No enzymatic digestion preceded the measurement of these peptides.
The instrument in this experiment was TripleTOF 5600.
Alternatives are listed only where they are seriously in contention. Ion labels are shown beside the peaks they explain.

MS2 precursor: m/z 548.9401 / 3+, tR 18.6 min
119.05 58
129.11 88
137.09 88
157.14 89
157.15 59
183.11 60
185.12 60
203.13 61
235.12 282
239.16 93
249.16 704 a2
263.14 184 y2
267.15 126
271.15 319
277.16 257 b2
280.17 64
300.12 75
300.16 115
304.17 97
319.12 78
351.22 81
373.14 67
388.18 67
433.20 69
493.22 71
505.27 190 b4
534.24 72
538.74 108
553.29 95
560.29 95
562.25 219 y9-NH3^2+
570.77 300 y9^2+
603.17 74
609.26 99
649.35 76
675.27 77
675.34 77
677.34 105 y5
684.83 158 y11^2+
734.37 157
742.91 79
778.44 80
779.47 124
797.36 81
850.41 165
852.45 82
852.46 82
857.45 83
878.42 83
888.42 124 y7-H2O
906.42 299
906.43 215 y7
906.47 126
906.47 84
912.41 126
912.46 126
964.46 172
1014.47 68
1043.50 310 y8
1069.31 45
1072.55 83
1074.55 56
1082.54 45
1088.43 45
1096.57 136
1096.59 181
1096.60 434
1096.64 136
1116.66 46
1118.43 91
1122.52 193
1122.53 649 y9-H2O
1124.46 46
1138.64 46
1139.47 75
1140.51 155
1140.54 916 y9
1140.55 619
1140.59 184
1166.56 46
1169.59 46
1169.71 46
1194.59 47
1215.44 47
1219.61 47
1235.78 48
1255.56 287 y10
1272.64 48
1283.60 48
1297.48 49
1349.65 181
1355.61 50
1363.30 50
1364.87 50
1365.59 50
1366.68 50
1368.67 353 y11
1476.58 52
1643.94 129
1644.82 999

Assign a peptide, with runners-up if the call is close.
YLIDPHTQREEPF
Match confidence: 99%

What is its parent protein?
Carbohydrate sulfotransferase 11 (CHST11, Q9NPF2), residues 243 to 255.